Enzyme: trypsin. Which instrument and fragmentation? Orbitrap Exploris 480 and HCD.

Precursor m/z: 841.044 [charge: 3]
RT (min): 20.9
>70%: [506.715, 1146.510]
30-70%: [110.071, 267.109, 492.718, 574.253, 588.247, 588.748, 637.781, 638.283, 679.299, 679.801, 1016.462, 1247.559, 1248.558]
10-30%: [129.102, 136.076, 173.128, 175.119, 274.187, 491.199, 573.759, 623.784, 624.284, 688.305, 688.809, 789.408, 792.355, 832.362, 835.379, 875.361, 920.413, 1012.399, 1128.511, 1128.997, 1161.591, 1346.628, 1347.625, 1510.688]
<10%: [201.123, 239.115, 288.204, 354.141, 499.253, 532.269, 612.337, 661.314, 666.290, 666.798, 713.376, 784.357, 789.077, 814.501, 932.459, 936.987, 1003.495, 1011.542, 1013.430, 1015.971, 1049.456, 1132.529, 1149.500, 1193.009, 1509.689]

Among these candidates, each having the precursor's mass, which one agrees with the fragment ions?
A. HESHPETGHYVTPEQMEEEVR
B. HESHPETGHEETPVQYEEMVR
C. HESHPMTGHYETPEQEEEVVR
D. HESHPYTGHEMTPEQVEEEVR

It's A: HESHPETGHYVTPEQMEEEVR.

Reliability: firm
Identified fragments:
  1146.510 y9
  506.715 b9²⁺
  588.247 b5
  1248.558 y10 isotope
  110.071 imm. H
  638.283 b11²⁺ isotope
  1247.559 y10
  637.781 b11²⁺
  679.801 b12-H2O²⁺ isotope
  267.109 b2
  679.299 b12-H2O²⁺
  688.809 b12²⁺ isotope
  173.128 int(VT-CO)
  1347.625 y11 isotope
  688.305 b12²⁺
  573.759 y9²⁺
  1346.628 y11
  624.284 y10²⁺
  491.199 b4
  920.413 y7
  274.187 y2
  136.076 imm. Y
  875.361 b8
  175.119 y1
  1510.688 y12 isotope
  792.355 y6
  239.115 a2
  201.123 int(VT)
  354.141 b3
  1049.456 y8
  661.314 y5
  532.269 y4
  1509.689 y12